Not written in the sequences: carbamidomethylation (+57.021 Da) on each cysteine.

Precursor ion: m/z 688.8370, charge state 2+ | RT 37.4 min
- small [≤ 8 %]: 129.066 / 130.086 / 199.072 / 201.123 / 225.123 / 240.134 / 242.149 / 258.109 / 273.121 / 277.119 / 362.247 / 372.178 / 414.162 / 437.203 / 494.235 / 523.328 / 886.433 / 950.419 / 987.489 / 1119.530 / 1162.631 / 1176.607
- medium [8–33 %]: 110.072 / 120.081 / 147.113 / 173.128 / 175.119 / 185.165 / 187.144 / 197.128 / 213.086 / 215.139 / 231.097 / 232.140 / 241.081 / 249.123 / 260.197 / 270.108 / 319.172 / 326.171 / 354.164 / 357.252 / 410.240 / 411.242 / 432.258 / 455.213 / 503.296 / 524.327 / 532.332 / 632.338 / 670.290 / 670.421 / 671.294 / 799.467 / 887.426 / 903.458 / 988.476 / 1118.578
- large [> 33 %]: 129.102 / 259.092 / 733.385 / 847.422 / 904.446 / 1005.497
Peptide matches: {"EEITGNTEALSGR": "99%"}
Formula: C55H93N17O24 | Intensity explained: 63% | Bond coverage: 11 of 12 | From protein: Alpha-parvin (PARVA, Q9NVD7) | Species: Homo sapiens
What each peak is: int(LS-28) = 173.128, y_1 = 175.119, int(IT-28) = 187.144, int(IT-18) = 197.128, int(LS) = 201.123, int(IT) = 215.139, a_2 = 231.097, y_2 = 232.140, b_2-18 = 241.081, b_2 = 259.092, int(TGN) = 273.121, y_3 = 319.172, b_3-18 = 354.164, b_3 = 372.178, y_4 = 432.258, b_4-18 = 455.213, y_5 = 503.296, y_6 = 632.338, y_7 = 733.385, y_8 = 847.422, y_9-18 = 886.433, y_9-17 = 887.426, y_9 = 904.446, y_10-18 = 987.489, y_10-17 = 988.476, y_10 = 1005.497, y_11 = 1118.578

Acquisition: The sample comes from Homo sapiens. Fragmentation: HCD.